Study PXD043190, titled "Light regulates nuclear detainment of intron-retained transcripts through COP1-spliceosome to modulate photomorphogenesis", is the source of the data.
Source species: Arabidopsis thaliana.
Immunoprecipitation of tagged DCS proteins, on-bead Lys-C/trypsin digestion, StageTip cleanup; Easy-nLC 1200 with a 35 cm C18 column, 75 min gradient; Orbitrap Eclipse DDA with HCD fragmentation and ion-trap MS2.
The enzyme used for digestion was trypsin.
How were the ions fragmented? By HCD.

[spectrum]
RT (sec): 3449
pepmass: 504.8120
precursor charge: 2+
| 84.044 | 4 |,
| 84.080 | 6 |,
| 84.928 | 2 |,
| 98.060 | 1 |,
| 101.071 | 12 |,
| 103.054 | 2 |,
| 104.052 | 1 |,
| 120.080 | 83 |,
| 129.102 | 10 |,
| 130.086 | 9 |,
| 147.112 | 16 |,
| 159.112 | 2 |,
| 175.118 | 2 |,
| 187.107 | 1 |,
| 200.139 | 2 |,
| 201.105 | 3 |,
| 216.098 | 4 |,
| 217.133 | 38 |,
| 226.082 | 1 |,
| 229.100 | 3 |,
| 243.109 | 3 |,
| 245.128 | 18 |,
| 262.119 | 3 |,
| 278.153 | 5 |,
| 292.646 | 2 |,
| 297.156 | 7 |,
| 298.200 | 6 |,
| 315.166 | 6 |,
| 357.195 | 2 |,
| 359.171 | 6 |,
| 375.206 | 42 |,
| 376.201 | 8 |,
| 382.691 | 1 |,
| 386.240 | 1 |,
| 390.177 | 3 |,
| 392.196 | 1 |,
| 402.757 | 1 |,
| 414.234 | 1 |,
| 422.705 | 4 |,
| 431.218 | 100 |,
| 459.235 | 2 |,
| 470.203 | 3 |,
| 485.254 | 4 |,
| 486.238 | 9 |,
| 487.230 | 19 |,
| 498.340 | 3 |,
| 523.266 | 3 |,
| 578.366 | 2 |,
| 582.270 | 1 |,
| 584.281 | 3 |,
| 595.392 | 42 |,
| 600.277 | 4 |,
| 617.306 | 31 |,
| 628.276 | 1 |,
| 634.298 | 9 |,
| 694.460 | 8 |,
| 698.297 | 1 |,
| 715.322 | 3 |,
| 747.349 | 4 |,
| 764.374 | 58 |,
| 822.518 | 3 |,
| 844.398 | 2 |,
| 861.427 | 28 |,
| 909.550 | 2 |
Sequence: VSQVPPILR
Confidence in the match: 0.90
Not ruled out: -
Modified residues: none
Chemical formula: C46H81N13O12
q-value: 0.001
Cleavage: one end was not made by the enzyme
Ions assigned: 84.04 imm. Q-NH3 | 101.07 imm. Q | 159.11 a2 | 175.12 y1 | 187.11 b2 | 297.16 b3-H2O | 298.20 y5^2 | 315.17 b3 | 386.24 a4 | 414.23 b4 | 498.34 y4 | 578.37 y5-NH3 | 595.39 y5 | 694.46 y6 | 822.52 y7 | 909.55 y8